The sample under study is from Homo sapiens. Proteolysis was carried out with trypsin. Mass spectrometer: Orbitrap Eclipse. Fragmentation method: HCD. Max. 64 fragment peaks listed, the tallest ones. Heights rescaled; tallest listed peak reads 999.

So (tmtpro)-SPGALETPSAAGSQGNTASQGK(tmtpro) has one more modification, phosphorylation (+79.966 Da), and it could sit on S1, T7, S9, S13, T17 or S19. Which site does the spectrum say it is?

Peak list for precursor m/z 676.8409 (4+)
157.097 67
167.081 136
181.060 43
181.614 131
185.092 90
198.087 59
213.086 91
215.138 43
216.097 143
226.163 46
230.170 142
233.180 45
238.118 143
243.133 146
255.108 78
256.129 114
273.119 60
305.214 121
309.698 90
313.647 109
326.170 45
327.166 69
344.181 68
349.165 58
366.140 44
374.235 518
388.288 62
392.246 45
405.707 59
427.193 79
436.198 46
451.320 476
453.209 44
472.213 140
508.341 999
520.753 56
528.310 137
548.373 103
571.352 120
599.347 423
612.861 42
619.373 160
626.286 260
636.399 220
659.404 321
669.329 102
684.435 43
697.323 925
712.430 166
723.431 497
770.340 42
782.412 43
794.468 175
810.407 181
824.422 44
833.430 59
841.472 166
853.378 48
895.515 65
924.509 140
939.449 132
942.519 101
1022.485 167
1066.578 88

Supporting ion data: b(3)+ at 626.286, b(4)+ at 697.323 and b(5)+ at 810.407. Fit: S1, not T7. b(3)+ at 626.286, b(4)+ at 697.323 and b(5)+ at 810.407 can be matched with the modification on S1, but not with it on S9. Modification at S1 explains b(3)+ at 626.286, b(4)+ at 697.323 and b(5)+ at 810.407; modification at S13 does not. So it is S1: (tmtpro)-S(ph)PGALETPSAAGSQGNTASQGK(tmtpro).

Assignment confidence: 99%
Peak annotations:
157.10 internal PS-CO
167.08 internal PS-H2O
185.09 internal PS
198.09 internal SQ-H2O
215.14 internal LE-CO
216.10 internal SQ
226.16 y(1)++
238.12 internal PSA-H2O
243.13 internal LE
255.11 internal GSQ-H2O
256.13 internal PSA
273.12 internal GSQ
305.21 whole tag
326.17 internal LET-H2O
327.17 internal PSAA
344.18 internal LET
451.32 y(1)+
472.21 b(1)+
508.34 y(2)+
528.31 b(3)-H3PO4+
599.35 b(4)-H3PO4+
619.37 y(3)-NH3+
626.29 b(3)+
636.40 y(3)+
669.33 a(4)+
697.32 b(4)+
712.43 b(5)-H3PO4+
723.43 y(4)+
782.41 a(5)+
794.47 y(5)+
810.41 b(5)+
824.42 y(15)-NH3++
841.47 b(6)-H3PO4+
895.52 y(6)+
939.45 b(6)+
942.52 b(7)-H3PO4+
1022.49 b(7)-H2O+
1066.58 y(8)+